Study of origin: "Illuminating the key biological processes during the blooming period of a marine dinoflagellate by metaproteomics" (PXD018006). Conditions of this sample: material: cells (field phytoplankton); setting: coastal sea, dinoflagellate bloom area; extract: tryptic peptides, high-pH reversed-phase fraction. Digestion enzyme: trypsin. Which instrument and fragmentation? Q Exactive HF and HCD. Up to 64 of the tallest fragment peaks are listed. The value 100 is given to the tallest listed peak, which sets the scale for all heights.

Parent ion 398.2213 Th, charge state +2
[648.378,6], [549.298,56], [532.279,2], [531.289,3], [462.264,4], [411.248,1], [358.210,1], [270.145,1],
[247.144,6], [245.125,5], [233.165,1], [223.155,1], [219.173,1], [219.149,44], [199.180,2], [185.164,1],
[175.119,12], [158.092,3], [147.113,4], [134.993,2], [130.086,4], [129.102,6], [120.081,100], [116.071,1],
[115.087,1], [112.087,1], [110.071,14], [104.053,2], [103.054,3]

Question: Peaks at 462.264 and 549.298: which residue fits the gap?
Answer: A gap of 87.034 fits serine (S), residue mass 87.032.

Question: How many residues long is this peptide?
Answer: Its length is 7 residues.

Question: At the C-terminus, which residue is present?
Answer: Residue: arginine (R).

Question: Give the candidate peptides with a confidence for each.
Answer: FVSSLSR
Match confidence: 98%

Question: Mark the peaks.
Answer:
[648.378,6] n/a, [549.298,56] y5, [532.279,2] y5-NH3, [531.289,3] y5-H2O, [462.264,4] y4, [411.248,1] n/a, [358.210,1] y3-NH3, [270.145,1] n/a,
[247.144,6] b2, [245.125,5] y2-NH3, [233.165,1] n/a, [223.155,1] n/a, [219.173,1] n/a, [219.149,44] a2, [199.180,2] n/a, [185.164,1] n/a,
[175.119,12] y1, [158.092,3] y1-NH3, [147.113,4] n/a, [134.993,2] n/a, [130.086,4] n/a, [129.102,6] n/a, [120.081,100] imm F, [116.071,1] n/a,
[115.087,1] n/a, [112.087,1] imm R-NH3, [110.071,14] n/a, [104.053,2] n/a, [103.054,3] n/a

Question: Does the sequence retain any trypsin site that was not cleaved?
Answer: None present.

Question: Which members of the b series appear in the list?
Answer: b2.

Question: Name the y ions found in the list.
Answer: y1, y4 and y5.